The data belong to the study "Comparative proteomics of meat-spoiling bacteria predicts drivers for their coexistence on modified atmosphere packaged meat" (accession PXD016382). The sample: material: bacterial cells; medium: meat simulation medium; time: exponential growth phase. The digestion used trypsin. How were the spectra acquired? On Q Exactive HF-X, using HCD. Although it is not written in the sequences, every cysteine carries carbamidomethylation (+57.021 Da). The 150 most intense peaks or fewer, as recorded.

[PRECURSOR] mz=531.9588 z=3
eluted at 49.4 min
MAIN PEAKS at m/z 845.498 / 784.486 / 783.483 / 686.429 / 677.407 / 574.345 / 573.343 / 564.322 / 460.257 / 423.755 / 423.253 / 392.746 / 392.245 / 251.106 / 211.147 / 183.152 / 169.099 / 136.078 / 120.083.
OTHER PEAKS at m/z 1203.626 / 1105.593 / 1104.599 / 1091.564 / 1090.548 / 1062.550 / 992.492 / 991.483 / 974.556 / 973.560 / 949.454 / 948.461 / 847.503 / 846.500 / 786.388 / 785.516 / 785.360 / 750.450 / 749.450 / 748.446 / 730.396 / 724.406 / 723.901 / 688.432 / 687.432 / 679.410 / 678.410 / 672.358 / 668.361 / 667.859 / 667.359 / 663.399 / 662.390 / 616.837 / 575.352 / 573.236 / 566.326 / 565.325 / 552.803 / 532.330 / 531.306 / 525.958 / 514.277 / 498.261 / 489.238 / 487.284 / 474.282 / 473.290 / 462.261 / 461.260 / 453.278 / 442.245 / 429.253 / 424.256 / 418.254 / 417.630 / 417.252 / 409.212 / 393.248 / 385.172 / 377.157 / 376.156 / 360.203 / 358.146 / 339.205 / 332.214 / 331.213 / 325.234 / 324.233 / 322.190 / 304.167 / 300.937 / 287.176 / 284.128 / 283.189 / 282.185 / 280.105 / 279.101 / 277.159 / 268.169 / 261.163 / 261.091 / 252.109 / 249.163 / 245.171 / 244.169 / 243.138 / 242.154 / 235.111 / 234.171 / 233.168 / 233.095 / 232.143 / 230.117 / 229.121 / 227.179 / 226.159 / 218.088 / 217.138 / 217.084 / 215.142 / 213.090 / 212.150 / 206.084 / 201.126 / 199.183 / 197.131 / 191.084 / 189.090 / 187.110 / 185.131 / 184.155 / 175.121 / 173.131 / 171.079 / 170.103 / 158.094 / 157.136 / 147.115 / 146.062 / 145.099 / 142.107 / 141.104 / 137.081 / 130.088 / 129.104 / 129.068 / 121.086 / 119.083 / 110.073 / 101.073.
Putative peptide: FLTQMPTRFEVPK
Confidence: very likely
Other possibilities: none close
Monoisotopic mass: 1592.8385 Da | Error: +10.1 ppm | Matched intensity: 11% | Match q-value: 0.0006 | Observed mass: 1592.855 Da | Order not shown by the fragments: P6-V11
Interpreted peaks: 147.115 (y1 +K), 244.169 (y2 +P), 973.560 (y8), 487.284 (y8^2+), 1104.599 (y9 +M), 552.803 (y9^2+), 616.837 (y10^2+ +Q), 667.359 (y11^2+ +T), 723.901 (y12^2+ +L), 261.163 (b2 +FL), 129.104 (y1-18), 130.088 (y1-17), 226.159 (y2-18), 233.168 (a2), 525.958 (precursor-18^3+), 101.073 (imm Q), 120.083 (imm F), 121.086 (imm F iso1), 234.171 (a2 iso1), 245.171 (y2 iso1), 667.859 (y11^2+ iso1), 668.361 (y11^2+ iso2), 724.406 (y12^2+ iso1), 974.556 (y8 iso1), 1105.593 (y9 iso1)
Further peaks fit a co-eluting peptide: TDPAIFLER, 2+, precursor 531.29. Ions: 175.121 (y1), 217.084 (b2), 304.167 (y2), 417.252 (y3), 498.261 (b5), 564.322 (y4), 677.407 (y5), 748.446 (y6), 845.498 (y7)